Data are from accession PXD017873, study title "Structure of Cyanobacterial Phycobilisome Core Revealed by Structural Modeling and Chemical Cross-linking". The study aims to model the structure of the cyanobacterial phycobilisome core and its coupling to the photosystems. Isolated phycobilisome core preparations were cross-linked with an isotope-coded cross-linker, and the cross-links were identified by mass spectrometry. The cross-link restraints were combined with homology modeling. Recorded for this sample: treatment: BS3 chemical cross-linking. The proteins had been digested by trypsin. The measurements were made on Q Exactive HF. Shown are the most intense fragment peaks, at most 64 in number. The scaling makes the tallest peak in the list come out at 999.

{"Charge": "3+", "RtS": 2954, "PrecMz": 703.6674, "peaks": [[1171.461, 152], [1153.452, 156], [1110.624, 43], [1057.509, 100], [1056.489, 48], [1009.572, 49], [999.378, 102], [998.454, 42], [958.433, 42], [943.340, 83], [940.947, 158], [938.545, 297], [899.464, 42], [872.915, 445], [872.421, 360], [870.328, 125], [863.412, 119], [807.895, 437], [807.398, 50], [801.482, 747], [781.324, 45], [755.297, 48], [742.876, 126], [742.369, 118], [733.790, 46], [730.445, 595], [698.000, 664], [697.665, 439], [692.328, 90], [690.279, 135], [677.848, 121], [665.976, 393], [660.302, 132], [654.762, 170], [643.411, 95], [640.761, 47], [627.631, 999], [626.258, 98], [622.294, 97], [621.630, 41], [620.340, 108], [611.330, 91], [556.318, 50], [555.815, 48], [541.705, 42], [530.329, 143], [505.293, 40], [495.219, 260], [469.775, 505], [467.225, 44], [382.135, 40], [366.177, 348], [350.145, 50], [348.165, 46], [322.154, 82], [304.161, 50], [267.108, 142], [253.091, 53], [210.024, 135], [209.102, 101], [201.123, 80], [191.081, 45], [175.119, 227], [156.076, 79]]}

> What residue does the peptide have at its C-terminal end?
Residue: arginine (R).

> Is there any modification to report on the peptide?
Yes: deamidation on Q6.

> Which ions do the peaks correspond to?
175.119 y1, 304.161 y2, 530.329 y4, 643.411 y5, 730.445 y6, 801.482 y7, 938.545 y8, 469.775 y8++, 1009.572 y9, 505.293 y9++, 1110.624 y10, 555.815 y10++, 620.340 y11++, 677.848 y12++, 742.369 y13++, 807.895 y14++, 872.421 y15++, 940.947 y16++, 627.631 y16+++, 998.454 y17++, 665.976 y17+++, 366.177 b3, 495.219 b4, 626.258 b5, 755.297 b6, 870.328 b7, 999.378 b8, 1171.461 b10, 654.762 b11++, 690.279 b12++, 733.790 b13++, 611.330 y11-H2O++, 863.412 y15-H2O++, 348.165 b3-H2O, 541.705 b9-H2O++, 1153.452 b10-H2O, 781.324 b14-H2O++, 201.123 a2, 467.225 a4, 697.665 precursor-H2O+++, 698.000 precursor-NH3+++, 209.102 int. AH, 253.091 int. DH, 267.108 int. HE, 382.135 int. DHE, 556.318 y10++ 13C, 742.876 y13++ 13C, 872.915 y15++ 13C

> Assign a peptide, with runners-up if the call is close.
IDHEMQ[Deamidated]DETAHASLLIER
Posterior probability: 99%
Other contenders: -